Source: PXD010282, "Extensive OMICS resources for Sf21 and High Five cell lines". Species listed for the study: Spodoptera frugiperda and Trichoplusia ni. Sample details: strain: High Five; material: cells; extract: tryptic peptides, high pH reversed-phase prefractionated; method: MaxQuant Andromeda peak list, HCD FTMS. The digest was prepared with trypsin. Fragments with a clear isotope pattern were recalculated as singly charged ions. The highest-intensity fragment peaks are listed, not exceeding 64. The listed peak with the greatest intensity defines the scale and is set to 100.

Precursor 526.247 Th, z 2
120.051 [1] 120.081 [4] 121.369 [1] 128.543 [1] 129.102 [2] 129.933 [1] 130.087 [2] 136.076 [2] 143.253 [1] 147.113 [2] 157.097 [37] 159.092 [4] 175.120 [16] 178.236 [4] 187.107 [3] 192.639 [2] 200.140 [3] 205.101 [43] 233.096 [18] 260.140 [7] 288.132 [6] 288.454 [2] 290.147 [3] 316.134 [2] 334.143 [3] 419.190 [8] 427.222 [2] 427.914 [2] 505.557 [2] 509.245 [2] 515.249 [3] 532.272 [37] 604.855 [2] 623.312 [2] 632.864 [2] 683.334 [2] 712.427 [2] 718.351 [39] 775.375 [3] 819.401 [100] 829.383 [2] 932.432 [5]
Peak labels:
imm W 159.092
y1+ 175.120
a2+ 205.101
b2+ 233.096
internal TW-CO 260.140
internal TW 288.132
y2+ 290.147
b3-H2O+ 316.134
b3+ 334.143
y3+ 419.190
y4-NH3+ 515.249
y4+ 532.272
y5+ 718.351
y6+ 819.401
y7-H2O+ 932.432
Best match: TMTWLEDR (secure, 99%)
Modifications: none | Formula: C45H70N12O15S | Source protein: Ribonuclease H2 subunit B (LOC113492825, A0A7E5VDC9)